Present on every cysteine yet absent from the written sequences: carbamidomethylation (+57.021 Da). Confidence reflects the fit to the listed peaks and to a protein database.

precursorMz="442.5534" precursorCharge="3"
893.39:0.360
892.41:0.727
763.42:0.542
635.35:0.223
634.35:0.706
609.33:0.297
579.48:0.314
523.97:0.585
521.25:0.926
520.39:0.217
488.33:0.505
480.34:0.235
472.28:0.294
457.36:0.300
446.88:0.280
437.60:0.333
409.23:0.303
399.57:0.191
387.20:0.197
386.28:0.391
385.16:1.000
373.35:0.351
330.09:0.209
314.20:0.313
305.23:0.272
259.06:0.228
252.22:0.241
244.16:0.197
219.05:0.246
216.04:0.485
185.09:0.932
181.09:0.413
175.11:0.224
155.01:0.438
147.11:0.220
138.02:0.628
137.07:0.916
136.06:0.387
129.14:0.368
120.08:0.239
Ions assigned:
y1+ +R(+10.01) 185.09
y2+ +E 314.20
y3+ +A 385.16
y4+ +K(+8.01) 521.25
y5+ +L 634.35
y6+ +E 763.42
y7+ +E 892.41
y7++ 446.88
y8++ +M(+15.99) 520.39
b2+ +SQ 216.04
a3+ 259.06
y5+ 13C 635.35
y7+ 13C 893.39
Peptide call: SQAM(+15.99)EELK(+8.01)AER(+10.01), probability 99%
Modifications: oxidation on M4, a heavy SILAC label on K8 and a heavy SILAC label on R11; Formula: C40[13C]12H90N10[15N]6O21S; Monoisotopic mass: 1324.6412 Da; Matched intensity: 43%; Measured neutral mass: 1324.638 Da; Order not fixed by the main ion series: S1-Q2

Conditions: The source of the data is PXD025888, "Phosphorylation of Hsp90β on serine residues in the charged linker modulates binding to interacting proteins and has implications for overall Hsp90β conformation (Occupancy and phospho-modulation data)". Species: Homo sapiens. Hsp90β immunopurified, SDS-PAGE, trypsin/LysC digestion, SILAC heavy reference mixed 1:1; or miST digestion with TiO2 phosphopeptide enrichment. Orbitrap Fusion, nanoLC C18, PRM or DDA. Instrument of acquisition: Orbitrap Fusion. Expect fragment mass errors of up to 0.5 m/z.